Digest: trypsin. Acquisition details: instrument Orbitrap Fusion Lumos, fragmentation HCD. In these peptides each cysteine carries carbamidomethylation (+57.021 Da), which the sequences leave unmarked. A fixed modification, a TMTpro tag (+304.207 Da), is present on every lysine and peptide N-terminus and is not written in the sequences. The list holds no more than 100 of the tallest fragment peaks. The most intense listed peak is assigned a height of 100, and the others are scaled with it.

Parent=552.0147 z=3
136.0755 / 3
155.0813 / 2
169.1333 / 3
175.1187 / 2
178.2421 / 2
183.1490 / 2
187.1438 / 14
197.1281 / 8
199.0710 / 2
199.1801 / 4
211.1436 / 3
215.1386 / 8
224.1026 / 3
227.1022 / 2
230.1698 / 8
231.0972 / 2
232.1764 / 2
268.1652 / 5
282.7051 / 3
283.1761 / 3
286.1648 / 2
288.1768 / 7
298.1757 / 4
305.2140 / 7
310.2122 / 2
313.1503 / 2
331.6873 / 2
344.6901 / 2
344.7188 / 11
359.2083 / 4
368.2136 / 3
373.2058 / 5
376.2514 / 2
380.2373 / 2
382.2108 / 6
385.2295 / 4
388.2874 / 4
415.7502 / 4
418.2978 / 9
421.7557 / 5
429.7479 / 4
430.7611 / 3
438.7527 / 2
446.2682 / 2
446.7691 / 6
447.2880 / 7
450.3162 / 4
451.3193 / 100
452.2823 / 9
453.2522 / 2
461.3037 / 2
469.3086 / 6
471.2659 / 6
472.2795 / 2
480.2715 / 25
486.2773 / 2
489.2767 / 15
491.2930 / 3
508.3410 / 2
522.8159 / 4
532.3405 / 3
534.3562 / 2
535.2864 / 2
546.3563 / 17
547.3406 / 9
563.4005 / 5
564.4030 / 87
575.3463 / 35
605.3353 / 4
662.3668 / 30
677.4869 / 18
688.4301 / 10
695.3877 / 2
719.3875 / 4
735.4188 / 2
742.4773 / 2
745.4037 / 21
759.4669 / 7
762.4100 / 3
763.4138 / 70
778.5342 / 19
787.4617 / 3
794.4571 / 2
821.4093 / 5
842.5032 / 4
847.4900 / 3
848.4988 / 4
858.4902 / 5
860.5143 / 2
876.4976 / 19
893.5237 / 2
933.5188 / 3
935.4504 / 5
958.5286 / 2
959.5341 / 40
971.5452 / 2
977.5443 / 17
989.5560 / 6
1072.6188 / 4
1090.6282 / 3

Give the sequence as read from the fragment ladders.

Precursor record: m/z 552.0147 | charge 3+ | neutral mass 1653.022 Da.

y series, read from the C-terminus, starting from water plus a proton (19.018):
y1 451.3193: +432.3015 = K(+304.21)
y2 564.4030: +113.0837 = L/I
y3 677.4869: +113.0839 = L/I
y4 778.5342: +101.0473 = T
What is left from the last y ion to MH+: 875.50 = a gap (residues unknown)

b ladder as read from the N-terminus, with a proton (1.007) as the base:
b1 418.2978: +417.2905 = L/I with the terminal +304.21
b2 547.3406: +129.0428 = E
b3 662.3668: +115.0262 = D
b4 763.4138: +101.0470 = T
b5 876.4976: +113.0838 = L/I
b6 977.5443: +101.0467 = T
b7 1090.6282: +113.0839 = L/I
Step from the final b ion to the whole peptide (MH+ - H2O): 545.39 = possibly K(+304.21) + L/I (order not shown)

This spectrum was matched to LEDTITLIK, which has a computed mass of 1653.021 Da. The ladders do not distinguish L from I.

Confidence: 99%
Marked peaks: 451.3193 y1, 564.4030 y2, 763.4138 b4, 959.5341 b6-H2O, 662.3668 b3, 745.4037 b4-H2O, 876.4976 b5, 778.5342 y4, 677.4869 y3, 977.5443 b6, 187.1438 internal TI-CO, 547.3406 b2, 418.2978 b1, 215.1386 internal TI, 197.1281 internal TI-H2O, 305.2140 whole tag, 858.4902 b5-H2O, 848.4988 a5, 1072.6188 b7-H2O, 1090.6282 b7, 282.7051 y2(2+), 735.4188 a4